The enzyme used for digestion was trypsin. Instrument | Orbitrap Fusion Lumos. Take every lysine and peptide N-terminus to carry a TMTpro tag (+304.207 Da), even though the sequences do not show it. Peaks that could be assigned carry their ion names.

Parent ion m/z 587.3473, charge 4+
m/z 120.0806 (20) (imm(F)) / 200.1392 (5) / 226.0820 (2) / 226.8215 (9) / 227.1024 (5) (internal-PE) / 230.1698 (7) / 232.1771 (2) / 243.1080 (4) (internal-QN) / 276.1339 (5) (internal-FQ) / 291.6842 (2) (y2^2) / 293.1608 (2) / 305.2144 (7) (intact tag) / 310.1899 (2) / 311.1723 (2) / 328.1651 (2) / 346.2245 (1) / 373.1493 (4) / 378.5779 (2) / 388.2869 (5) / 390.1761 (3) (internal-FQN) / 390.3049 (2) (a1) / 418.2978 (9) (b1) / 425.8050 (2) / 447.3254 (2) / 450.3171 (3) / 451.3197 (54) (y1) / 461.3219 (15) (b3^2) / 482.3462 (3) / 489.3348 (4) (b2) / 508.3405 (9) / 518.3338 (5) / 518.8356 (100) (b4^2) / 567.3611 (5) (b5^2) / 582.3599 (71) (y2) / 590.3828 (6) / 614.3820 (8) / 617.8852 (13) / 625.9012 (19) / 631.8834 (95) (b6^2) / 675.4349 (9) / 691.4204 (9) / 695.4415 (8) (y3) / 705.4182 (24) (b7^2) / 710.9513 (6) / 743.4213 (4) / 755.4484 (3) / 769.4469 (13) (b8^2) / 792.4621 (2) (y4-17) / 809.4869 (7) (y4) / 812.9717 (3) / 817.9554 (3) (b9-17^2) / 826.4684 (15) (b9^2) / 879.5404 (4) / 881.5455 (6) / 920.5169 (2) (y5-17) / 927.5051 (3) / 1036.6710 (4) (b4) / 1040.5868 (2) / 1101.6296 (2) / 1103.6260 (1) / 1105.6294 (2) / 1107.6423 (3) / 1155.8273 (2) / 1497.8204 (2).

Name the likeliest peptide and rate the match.
IAKDPEFQNIMK (prob. 0.99)

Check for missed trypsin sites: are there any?
1, namely after K3.